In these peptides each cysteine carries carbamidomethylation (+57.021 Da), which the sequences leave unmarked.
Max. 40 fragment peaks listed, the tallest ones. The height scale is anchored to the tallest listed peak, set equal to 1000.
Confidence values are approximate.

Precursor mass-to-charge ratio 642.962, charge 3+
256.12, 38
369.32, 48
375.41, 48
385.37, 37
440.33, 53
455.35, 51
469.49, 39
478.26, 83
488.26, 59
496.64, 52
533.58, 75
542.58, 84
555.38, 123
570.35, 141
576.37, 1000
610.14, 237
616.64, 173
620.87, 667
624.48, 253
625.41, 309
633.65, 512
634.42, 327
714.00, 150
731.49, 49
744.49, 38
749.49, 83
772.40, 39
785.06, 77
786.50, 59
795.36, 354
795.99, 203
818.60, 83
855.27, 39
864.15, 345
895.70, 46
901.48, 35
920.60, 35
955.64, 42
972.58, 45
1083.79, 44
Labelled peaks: 469.49 (y9-H2O 2+), 542.58 (y5-NH3), 555.38 (b9 2+), 610.14 (y16 3+), 616.64 (y6 or b5), 714.00 (y13 2+), 731.49 (y7), 744.49 (b6), 749.49 (b13 2+), 785.06 (b14 2+), 795.36 (y14 2+), 818.60 (y8), 855.27 (y15-H2O 2+), 864.15 (y15 2+), 955.64 (y9), 972.58 (b8)
Best match: VTHYDQVEHSDGEAFGK[+8.0142]
Confidence: 0.99
Next best: -
Mods: a heavy SILAC label on K17
Molecular formula: C77[13C]6H119N21[15N]2O30
Theoretical neutral mass: 1925.8635 Da
Intensity explained: 32%
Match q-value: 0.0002
From protein: Glutamate-1-semialdehyde 2,1-aminomutase 2 (hemL2, A6QI46)
Taxon: Staphylococcus aureus
Observed mass: 1925.864 Da
Order taken from the database: D5-Q6, V7-E8, D11-E13, F15-K17

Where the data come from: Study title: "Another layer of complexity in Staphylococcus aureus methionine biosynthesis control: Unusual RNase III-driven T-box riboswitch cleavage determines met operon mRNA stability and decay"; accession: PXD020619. Species sampled: Staphylococcus aureus subsp. aureus str. Newman. Experimental condition: strain: Newman; material: cells; medium: chemically defined medium without methionine; treatment: methionine addition after methionine deprivation; dose: 10 mM methionine. The digesting enzyme was trypsin. The fragment scans are low resolution (about ±0.5 m/z).